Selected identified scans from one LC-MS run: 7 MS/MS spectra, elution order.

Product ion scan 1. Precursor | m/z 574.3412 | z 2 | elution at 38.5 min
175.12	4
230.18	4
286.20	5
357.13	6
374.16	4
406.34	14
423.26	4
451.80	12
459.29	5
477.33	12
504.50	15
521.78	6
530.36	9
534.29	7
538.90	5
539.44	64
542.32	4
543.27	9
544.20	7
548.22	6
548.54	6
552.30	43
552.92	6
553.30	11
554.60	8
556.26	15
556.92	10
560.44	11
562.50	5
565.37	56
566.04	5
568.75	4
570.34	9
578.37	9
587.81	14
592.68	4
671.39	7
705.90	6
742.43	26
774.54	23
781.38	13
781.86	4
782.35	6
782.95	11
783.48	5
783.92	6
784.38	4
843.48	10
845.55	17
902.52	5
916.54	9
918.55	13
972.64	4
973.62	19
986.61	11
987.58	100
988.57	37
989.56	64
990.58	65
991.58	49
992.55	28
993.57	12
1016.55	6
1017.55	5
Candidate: [TMTpro]-TATPVAGAR [99%]
Formula: C43[13C]7H87N13[15N]2O15
Cleavages seen: 7 of 8
Residues the ladder does not order: P4-V5
Assigned peaks:
175.12	4	y1
230.18	4	?
286.20	5	y3-NH3
357.13	6	y4-NH3
374.16	4	y4
406.34	14	b1
423.26	4	?
451.80	12	?
459.29	5	b2-H2O
477.33	12	b2
504.50	15	?
521.78	6	?
530.36	9	?
534.29	7	?
538.90	5	?
539.44	64	?
542.32	4	?
543.27	9	?
544.20	7	?
548.22	6	?
548.54	6	?
552.30	43	?
552.92	6	?
553.30	11	?
554.60	8	?
556.26	15	?
556.92	10	?
560.44	11	b3-H2O
562.50	5	?
565.37	56	precursor-H2O²⁺
566.04	5	?
568.75	4	?
570.34	9	y6
578.37	9	b3
587.81	14	?
592.68	4	?
671.39	7	y7
705.90	6	?
742.43	26	y8
774.54	23	b5
781.38	13	?
781.86	4	?
782.35	6	?
782.95	11	?
783.48	5	?
783.92	6	?
784.38	4	?
843.48	10	?
845.55	17	b6
902.52	5	b7
916.54	9	?
918.55	13	?
972.64	4	?
973.62	19	b8
986.61	11	?
987.58	100	?
988.57	37	?
989.56	64	?
990.58	65	?
991.58	49	?
992.55	28	?
993.57	12	?
1016.55	6	?
1017.55	5	?

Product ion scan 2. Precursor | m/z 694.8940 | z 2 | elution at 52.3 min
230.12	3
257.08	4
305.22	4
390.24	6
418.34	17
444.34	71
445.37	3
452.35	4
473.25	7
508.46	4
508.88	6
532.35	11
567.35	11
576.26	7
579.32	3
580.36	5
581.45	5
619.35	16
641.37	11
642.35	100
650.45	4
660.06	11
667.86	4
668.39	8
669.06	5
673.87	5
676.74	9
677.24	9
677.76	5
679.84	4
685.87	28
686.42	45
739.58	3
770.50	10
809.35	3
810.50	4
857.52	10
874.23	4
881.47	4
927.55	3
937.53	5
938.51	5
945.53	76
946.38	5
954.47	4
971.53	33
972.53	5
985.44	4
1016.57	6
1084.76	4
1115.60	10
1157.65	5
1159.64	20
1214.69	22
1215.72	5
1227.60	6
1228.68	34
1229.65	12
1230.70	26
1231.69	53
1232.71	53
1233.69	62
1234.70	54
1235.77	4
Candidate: [TMTpro]-LNSPNDAVVR [99%]
Formula: C53[13C]7H102N16[15N]2O19
Cleavages seen: 7 of 9
Residues the ladder does not order: P4-D6
Assigned peaks:
230.12	3	?
257.08	4	?
305.22	4	?
390.24	6	a1
418.34	17	b1
444.34	71	y4
445.37	3	y4 M+1
452.35	4	?
473.25	7	?
508.46	4	?
508.88	6	?
532.35	11	b2
567.35	11	?
576.26	7	?
579.32	3	?
580.36	5	?
581.45	5	?
619.35	16	b3
641.37	11	?
642.35	100	?
650.45	4	?
660.06	11	?
667.86	4	?
668.39	8	?
669.06	5	?
673.87	5	?
676.74	9	?
677.24	9	?
677.76	5	?
679.84	4	?
685.87	28	precursor-H2O²⁺
686.42	45	?
739.58	3	?
770.50	10	y7
809.35	3	?
810.50	4	?
857.52	10	y8
874.23	4	?
881.47	4	?
927.55	3	b6-H2O
937.53	5	?
938.51	5	?
945.53	76	b6
946.38	5	b6 M+1
954.47	4	y9-NH3
971.53	33	y9
972.53	5	y9 M+1
985.44	4	?
1016.57	6	b7
1084.76	4	?
1115.60	10	b8
1157.65	5	?
1159.64	20	?
1214.69	22	b9
1215.72	5	b9 M+1
1227.60	6	?
1228.68	34	?
1229.65	12	?
1230.70	26	?
1231.69	53	?
1232.71	53	?
1233.69	62	?
1234.70	54	?
1235.77	4	?

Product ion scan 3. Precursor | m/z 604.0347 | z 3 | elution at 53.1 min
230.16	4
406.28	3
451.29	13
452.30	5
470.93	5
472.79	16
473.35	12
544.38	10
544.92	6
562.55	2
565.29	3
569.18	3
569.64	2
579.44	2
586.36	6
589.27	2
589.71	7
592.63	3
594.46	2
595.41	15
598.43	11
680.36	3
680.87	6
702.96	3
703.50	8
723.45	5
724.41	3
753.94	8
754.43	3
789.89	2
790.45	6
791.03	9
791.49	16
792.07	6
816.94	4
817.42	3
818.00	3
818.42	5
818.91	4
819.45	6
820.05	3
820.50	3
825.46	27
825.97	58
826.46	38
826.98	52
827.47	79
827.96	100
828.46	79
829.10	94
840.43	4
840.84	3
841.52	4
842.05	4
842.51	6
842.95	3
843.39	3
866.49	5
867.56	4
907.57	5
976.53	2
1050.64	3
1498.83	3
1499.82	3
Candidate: [TMTpro]-TSTEFGK[TMTpro]K[TMTpro] [90%]
Formula: C63[13C]21H139N13[15N]6O23
Cleavages seen: 5 of 7
Residues the ladder does not order: S2-T3, G6-K7
Assigned peaks:
230.16	4	?
406.28	3	b1
451.29	13	y1
452.30	5	y1 M+1
470.93	5	y3²⁺
472.79	16	?
473.35	12	?
544.38	10	y4²⁺
544.92	6	?
562.55	2	?
565.29	3	?
569.18	3	?
569.64	2	?
579.44	2	?
586.36	6	?
589.27	2	?
589.71	7	?
592.63	3	?
594.46	2	b3
595.41	15	?
598.43	11	precursor-H2O³⁺
680.36	3	b7²⁺
680.87	6	?
702.96	3	y7²⁺
703.50	8	?
723.45	5	b4
724.41	3	?
753.94	8	?
754.43	3	?
789.89	2	?
790.45	6	?
791.03	9	?
791.49	16	?
792.07	6	?
816.94	4	?
817.42	3	?
818.00	3	?
818.42	5	?
818.91	4	?
819.45	6	?
820.05	3	?
820.50	3	?
825.46	27	?
825.97	58	?
826.46	38	?
826.98	52	?
827.47	79	?
827.96	100	?
828.46	79	?
829.10	94	?
840.43	4	?
840.84	3	?
841.52	4	?
842.05	4	?
842.51	6	?
842.95	3	?
843.39	3	?
866.49	5	?
867.56	4	?
907.57	5	?
976.53	2	?
1050.64	3	?
1498.83	3	?
1499.82	3	?

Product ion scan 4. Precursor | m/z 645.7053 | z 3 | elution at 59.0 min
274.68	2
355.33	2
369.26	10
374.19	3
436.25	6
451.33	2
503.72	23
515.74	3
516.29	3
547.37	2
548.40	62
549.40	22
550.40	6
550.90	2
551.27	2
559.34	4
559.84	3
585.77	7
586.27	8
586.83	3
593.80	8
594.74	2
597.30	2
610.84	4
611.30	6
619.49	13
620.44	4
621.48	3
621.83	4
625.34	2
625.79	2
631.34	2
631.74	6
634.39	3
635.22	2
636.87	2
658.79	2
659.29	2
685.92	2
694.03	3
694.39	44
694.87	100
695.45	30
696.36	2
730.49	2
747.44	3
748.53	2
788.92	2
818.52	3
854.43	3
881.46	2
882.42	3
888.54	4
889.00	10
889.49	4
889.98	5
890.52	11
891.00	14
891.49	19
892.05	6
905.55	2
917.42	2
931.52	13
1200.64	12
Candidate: [TMTpro]-MPLQQQSAQAPK[TMTpro] [90%]
Formula: C72[13C]14H145N19[15N]4O24S
Cleavages seen: 7 of 11
Residues the ladder does not order: P2-Q6
Assigned peaks:
274.68	2	?
355.33	2	?
369.26	10	?
374.19	3	?
436.25	6	b1
451.33	2	y1
503.72	23	?
515.74	3	?
516.29	3	?
547.37	2	?
548.40	62	y2
549.40	22	y2 M+1
550.40	6	?
550.90	2	?
551.27	2	?
559.34	4	b7²⁺
559.84	3	?
585.77	7	?
586.27	8	b8-H2O²⁺ or b8-NH3²⁺
586.83	3	?
593.80	8	?
594.74	2	?
597.30	2	?
610.84	4	?
611.30	6	?
619.49	13	y3
620.44	4	y3 M+1
621.48	3	?
621.83	4	?
625.34	2	?
625.79	2	?
631.34	2	?
631.74	6	?
634.39	3	?
635.22	2	?
636.87	2	?
658.79	2	?
659.29	2	?
685.92	2	?
694.03	3	?
694.39	44	b10²⁺
694.87	100	?
695.45	30	?
696.36	2	?
730.49	2	?
747.44	3	y4
748.53	2	?
788.92	2	?
818.52	3	y5
854.43	3	?
881.46	2	?
882.42	3	?
888.54	4	?
889.00	10	?
889.49	4	?
889.98	5	?
890.52	11	?
891.00	14	?
891.49	19	?
892.05	6	?
905.55	2	y6
917.42	2	?
931.52	13	?
1200.64	12	?

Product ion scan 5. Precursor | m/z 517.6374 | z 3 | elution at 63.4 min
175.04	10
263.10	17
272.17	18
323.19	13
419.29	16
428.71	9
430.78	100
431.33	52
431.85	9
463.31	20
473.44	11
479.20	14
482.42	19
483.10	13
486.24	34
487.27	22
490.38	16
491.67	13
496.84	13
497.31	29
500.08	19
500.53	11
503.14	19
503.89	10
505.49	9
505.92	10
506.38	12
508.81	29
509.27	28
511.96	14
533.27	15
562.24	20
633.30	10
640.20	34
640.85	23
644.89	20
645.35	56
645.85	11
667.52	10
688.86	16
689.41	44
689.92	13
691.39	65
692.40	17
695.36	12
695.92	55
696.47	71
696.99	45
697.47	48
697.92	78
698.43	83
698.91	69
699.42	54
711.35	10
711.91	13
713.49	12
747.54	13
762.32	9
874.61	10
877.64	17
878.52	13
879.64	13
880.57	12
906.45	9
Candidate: [TMTpro]-SAVEAFRPLTR [90%]
Formula: C63[13C]7H116N18[15N]2O19
Cleavages seen: 6 of 10
Residues the ladder does not order: S1-A2, F6-R7, P8-T10
Assigned peaks:
175.04	10	y1
263.10	17	?
272.17	18	?
323.19	13	?
419.29	16	?
428.71	9	?
430.78	100	y7²⁺
431.33	52	?
431.85	9	?
463.31	20	b2
473.44	11	?
479.20	14	?
482.42	19	?
483.10	13	?
486.24	34	y4
487.27	22	?
490.38	16	?
491.67	13	?
496.84	13	?
497.31	29	?
500.08	19	?
500.53	11	?
503.14	19	?
503.89	10	?
505.49	9	?
505.92	10	?
506.38	12	?
508.81	29	?
509.27	28	?
511.96	14	?
533.27	15	b7²⁺
562.24	20	b3
633.30	10	?
640.20	34	?
640.85	23	?
644.89	20	?
645.35	56	?
645.85	11	?
667.52	10	?
688.86	16	b10²⁺
689.41	44	?
689.92	13	?
691.39	65	b4
692.40	17	b4 M+1
695.36	12	?
695.92	55	?
696.47	71	?
696.99	45	?
697.47	48	?
697.92	78	?
698.43	83	?
698.91	69	?
699.42	54	?
711.35	10	?
711.91	13	?
713.49	12	?
747.54	13	?
762.32	9	b5
874.61	10	?
877.64	17	?
878.52	13	?
879.64	13	?
880.57	12	?
906.45	9	?

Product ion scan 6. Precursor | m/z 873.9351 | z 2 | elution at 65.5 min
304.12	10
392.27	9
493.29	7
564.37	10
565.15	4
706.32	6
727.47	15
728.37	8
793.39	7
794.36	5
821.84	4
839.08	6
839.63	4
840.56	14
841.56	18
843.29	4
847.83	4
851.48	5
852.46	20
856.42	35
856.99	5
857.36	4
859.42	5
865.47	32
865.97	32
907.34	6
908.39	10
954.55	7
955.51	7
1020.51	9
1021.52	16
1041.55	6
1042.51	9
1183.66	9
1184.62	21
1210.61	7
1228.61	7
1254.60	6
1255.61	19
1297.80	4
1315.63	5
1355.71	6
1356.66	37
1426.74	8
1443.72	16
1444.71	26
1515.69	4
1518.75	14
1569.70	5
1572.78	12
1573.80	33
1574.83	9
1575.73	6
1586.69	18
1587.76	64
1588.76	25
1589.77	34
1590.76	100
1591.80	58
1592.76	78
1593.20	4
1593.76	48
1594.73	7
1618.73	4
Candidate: [TMTpro]-STAYLNSWSEER [90%]
Formula: C70[13C]7H116N18[15N]2O26
Cleavages seen: 9 of 11
Residues the ladder does not order: W8-E10
Assigned peaks:
304.12	10	y2
392.27	9	b1
493.29	7	b2
564.37	10	b3
565.15	4	?
706.32	6	y5
727.47	15	b4
728.37	8	b4 M+1
793.39	7	y6
794.36	5	?
821.84	4	?
839.08	6	?
839.63	4	?
840.56	14	b5
841.56	18	?
843.29	4	?
847.83	4	?
851.48	5	?
852.46	20	?
856.42	35	?
856.99	5	?
857.36	4	?
859.42	5	?
865.47	32	?
865.97	32	?
907.34	6	y7
908.39	10	?
954.55	7	b6
955.51	7	?
1020.51	9	y8
1021.52	16	?
1041.55	6	b7
1042.51	9	?
1183.66	9	y9
1184.62	21	?
1210.61	7	b8-NH3
1228.61	7	?
1254.60	6	y10
1255.61	19	?
1297.80	4	b9-NH3
1315.63	5	?
1355.71	6	y11
1356.66	37	?
1426.74	8	b10-NH3
1443.72	16	b10
1444.71	26	?
1515.69	4	?
1518.75	14	?
1569.70	5	?
1572.78	12	b11
1573.80	33	?
1574.83	9	?
1575.73	6	?
1586.69	18	?
1587.76	64	?
1588.76	25	?
1589.77	34	?
1590.76	100	?
1591.80	58	?
1592.76	78	?
1593.20	4	?
1593.76	48	?
1594.73	7	?
1618.73	4	?

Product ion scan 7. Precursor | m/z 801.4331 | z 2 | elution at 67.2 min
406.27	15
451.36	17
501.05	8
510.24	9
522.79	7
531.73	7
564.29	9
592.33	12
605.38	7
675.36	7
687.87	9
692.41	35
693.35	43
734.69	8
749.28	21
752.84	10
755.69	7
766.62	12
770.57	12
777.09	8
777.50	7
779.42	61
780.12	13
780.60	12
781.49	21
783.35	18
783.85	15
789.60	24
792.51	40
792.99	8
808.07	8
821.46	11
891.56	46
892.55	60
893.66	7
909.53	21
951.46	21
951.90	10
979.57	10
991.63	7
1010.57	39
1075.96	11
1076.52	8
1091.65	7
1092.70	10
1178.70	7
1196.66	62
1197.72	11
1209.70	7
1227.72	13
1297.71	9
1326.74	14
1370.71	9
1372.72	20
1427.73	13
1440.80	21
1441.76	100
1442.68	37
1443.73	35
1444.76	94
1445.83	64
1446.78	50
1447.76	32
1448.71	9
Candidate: [TMTpro]-TWTQGTTFVTR [99%]
Formula: C66[13C]7H113N17[15N]2O21
Cleavages seen: 8 of 10
Residues the ladder does not order: G5-T6, T7-F8
Assigned peaks:
406.27	15	b1
451.36	17	?
501.05	8	?
510.24	9	?
522.79	7	?
531.73	7	?
564.29	9	a2
592.33	12	b2
605.38	7	y5-H2O
675.36	7	b3-H2O
687.87	9	?
692.41	35	?
693.35	43	b3
734.69	8	?
749.28	21	?
752.84	10	?
755.69	7	?
766.62	12	?
770.57	12	?
777.09	8	?
777.50	7	?
779.42	61	?
780.12	13	?
780.60	12	?
781.49	21	y7
783.35	18	?
783.85	15	?
789.60	24	?
792.51	40	precursor-H2O²⁺
792.99	8	?
808.07	8	?
821.46	11	b4
891.56	46	?
892.55	60	?
893.66	7	?
909.53	21	y8
951.46	21	?
951.90	10	?
979.57	10	b6
991.63	7	?
1010.57	39	y9
1075.96	11	?
1076.52	8	?
1091.65	7	?
1092.70	10	?
1178.70	7	y10-H2O
1196.66	62	y10
1197.72	11	y10 M+1
1209.70	7	b8-H2O
1227.72	13	b8
1297.71	9	?
1326.74	14	b9
1370.71	9	?
1372.72	20	?
1427.73	13	b10
1440.80	21	?
1441.76	100	?
1442.68	37	?
1443.73	35	?
1444.76	94	?
1445.83	64	?
1446.78	50	?
1447.76	32	?
1448.71	9	?

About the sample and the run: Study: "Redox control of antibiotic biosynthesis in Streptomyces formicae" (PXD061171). Source species: Streptomyces formicae. Biomass from SFM agar (5 days, cellophane) lysed in SDS, chloroform/methanol precipitation, trypsin digestion in SDC, TMT16plex labelling, pooled, high-pH reversed-phase fractionation, LC-MS/MS on Orbitrap Eclipse. Recorded for this sample: material: whole-cell biomass; medium: SFM agar; time: 5 days growth. The peptides result from digestion with trypsin. Spectra were acquired by CID fragmentation; the instrument was Orbitrap Eclipse. Expect fragment mass errors of up to 0.5 m/z.